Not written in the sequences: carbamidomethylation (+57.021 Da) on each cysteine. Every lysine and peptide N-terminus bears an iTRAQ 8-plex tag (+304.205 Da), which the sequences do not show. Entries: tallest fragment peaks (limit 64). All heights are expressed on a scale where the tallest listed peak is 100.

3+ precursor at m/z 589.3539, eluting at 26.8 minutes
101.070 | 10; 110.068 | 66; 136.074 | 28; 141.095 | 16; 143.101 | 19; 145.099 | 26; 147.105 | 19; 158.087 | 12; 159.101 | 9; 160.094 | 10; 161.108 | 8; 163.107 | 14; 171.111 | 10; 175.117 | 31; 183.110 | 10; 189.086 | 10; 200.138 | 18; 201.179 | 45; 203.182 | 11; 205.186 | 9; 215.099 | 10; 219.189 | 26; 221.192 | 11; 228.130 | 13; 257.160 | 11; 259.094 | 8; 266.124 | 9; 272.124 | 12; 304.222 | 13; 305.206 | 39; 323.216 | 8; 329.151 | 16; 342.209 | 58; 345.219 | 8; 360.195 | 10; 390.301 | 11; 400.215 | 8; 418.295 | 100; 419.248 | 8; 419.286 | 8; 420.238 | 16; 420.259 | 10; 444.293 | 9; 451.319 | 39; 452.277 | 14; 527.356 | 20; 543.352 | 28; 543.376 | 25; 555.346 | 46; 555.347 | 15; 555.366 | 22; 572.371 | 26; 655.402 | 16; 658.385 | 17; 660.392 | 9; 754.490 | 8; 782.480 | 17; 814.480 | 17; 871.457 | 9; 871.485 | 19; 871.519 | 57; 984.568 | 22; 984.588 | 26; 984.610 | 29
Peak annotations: 175.12 (y1) | 345.22 (y3) | 444.29 (y4) | 543.35 (y5) | 658.39 (y6) | 814.48 (y8) | 871.49 (y9) | 984.59 (y10) | 418.30 (b1) | 555.35 (b2) | 342.21 (b3++) | 782.48 (b4) | 257.16 (y2-NH3) | 390.30 (a1) | 527.36 (a2) | 272.12 (int. GVD) | 101.07 (imm Q)
Rank 1: LHQVLGGVDVVAVR
Reliability: near certain
Mods: only the fixed ones
Error: -6.7 ppm
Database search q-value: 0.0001
Measured neutral mass: 1765.040 Da

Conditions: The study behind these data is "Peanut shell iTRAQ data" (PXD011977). Source species: Arachis hypogaea. Experimental condition: run type: fraction series; material: shell; extract: high-pH reversed-phase peptide fraction; itraq channels: mixed treatment conditions. Proteolytic enzyme: trypsin. MS used: TripleTOF 5600.